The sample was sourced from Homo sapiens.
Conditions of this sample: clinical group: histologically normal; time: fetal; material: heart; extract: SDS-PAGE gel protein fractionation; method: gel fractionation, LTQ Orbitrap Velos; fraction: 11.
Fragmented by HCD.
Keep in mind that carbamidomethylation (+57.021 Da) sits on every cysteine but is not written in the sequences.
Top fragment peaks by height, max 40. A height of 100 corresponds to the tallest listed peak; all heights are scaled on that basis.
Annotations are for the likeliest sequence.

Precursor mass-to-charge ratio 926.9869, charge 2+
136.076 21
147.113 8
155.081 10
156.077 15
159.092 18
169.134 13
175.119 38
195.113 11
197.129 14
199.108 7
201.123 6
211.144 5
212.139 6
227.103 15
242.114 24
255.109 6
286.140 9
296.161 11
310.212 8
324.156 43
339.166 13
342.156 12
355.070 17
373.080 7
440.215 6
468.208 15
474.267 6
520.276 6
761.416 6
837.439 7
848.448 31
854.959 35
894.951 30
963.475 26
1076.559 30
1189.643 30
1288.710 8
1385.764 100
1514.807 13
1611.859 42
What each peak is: y(13) = 1385.764 | int(PPE) = 324.156 | y(15) = 1611.859 | y(1) = 175.119 | y(16)^2+ = 854.959 | y(8) = 848.448 | y(11) = 1189.643 | y(10) = 1076.559 | y(9) = 963.475 | b(3) = 242.114 | int(PE) = 227.103 | b(5) = 468.208 | int(PV) = 197.129 | int(PV-CO) = 169.134 | b(4) = 339.166 | y(14) = 1514.807 | int(PP) = 195.113 | int(GP) = 155.081 | int(PVL) = 310.212 | y(12) = 1288.710 | int(PE-CO) = 199.108 | int(SI) = 201.123 | a(5) = 440.215 | int(PPEPV) = 520.276 | y(7) = 761.416 | y(4) = 474.267
Sequence: SGPPEPVLLDSSSILADR (almost certain)
Elemental formula: C80H133N21O29
Precursor error: +0.8 ppm
Protein: Protein transport protein Sec23A (SEC23A, Q15436)
Protein positions: 629-646
Organism: Homo sapiens
Measured neutral mass: 1851.959 Da